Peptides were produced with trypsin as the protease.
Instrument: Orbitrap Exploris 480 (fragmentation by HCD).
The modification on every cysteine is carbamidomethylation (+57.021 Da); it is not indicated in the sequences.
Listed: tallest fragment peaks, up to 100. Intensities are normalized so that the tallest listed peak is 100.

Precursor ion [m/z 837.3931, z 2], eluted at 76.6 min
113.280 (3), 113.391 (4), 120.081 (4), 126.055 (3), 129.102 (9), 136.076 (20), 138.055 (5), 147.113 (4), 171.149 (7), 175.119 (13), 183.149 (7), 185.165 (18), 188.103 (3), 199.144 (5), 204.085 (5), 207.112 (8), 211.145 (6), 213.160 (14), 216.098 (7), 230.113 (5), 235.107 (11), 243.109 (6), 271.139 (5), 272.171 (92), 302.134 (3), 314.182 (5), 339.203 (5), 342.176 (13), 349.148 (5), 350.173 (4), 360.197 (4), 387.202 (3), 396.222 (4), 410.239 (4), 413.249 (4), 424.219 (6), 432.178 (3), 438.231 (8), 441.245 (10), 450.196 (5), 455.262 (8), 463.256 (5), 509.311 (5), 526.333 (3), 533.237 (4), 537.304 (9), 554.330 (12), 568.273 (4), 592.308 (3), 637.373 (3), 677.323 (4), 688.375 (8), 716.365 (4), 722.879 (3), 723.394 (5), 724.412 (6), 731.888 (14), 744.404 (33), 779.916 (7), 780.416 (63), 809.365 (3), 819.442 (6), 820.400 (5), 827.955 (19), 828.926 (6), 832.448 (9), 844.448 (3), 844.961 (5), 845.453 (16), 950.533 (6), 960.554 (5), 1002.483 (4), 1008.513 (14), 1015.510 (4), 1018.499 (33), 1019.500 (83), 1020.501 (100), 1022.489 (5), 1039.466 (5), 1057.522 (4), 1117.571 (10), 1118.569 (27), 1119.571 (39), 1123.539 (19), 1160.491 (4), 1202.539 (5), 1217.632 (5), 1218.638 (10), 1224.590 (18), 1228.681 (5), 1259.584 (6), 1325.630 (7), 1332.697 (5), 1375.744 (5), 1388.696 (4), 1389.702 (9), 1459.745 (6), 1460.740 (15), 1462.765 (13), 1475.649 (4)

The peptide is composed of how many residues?
14 residues in total.

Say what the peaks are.
  175.119 y1
  272.171 y2
  387.202 y3
  744.404 y6
  845.453 y7
  1008.513 y8
  1123.539 y9
  1224.590 y10
  1325.630 y11
  235.107 b2
  349.148 b3
  450.196 b4
  533.237 b5-H2O
  207.112 a2
  120.081 immonium F
  136.076 immonium Y

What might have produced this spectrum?
- YANTTDYTPIFDPR - 0.99
Apparently also in the isolation window: IVAGNVVPLMTSEGQR (2+), giving b2 213.160, y3 360.197, b5 455.262, b6 554.330, y6 677.323, y9 1018.499, y10 1117.571